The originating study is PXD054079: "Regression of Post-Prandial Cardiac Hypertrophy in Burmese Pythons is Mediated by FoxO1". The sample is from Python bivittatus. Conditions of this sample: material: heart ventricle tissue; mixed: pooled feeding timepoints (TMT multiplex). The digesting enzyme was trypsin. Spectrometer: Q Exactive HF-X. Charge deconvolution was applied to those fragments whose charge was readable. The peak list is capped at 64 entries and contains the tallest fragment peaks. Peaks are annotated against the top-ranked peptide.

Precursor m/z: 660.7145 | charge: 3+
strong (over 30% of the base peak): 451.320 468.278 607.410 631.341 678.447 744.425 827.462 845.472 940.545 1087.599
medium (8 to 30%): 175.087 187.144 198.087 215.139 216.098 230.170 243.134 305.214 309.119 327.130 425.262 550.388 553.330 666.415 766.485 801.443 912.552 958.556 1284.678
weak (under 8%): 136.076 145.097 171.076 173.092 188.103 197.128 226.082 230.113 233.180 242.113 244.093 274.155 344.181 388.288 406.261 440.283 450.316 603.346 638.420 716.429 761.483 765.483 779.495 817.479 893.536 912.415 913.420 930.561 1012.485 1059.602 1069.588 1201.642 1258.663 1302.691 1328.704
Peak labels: y1 451.320, y2 550.388, y3 607.410, y4 678.447, y5 779.495, y6 893.536, b1 468.278, b2 631.341, b3 744.425, b4 845.472, b5 958.556, b6 1087.599, b7 1201.642, b8 1302.691, y5-18 761.483, b4-18 827.462, b5-18 940.545, b6-18 1069.588, b8-18 1284.678, a1 440.283, a2 603.346, a3 716.429, a4 817.479, a5 930.561, a6 1059.602, internal TA-28 145.097, internal TA 173.092, internal LT-28 187.144, internal NT-28 188.103, internal LT-18 197.128, internal NT-18 198.087, internal LT 215.139, internal NT 216.098, internal EN-18 226.082, internal TAG 230.113, internal LE 243.134, internal EN 244.093, internal TLE 344.181, Imm-Y 136.076, whole tag 305.214
Best match: (tmtpro)-YYLTLENTAGVK(tmtpro) [99%]
Modifications: a TMTpro tag on the N-terminus and a TMTpro tag on K12 | Formula: C79[13C]14H148N16[15N]4O26 | Calculated mass: 1979.1225 Da | Mass error: -0.4 ppm | Matched intensity: 83% | Cleavages seen: 11 of 11 | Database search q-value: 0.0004 | Protein: Titin (TTN, A0A9F5I8Y1) | Organism: Python bivittatus | Neutral mass: 1979.122 Da | Stretches of unproven order: none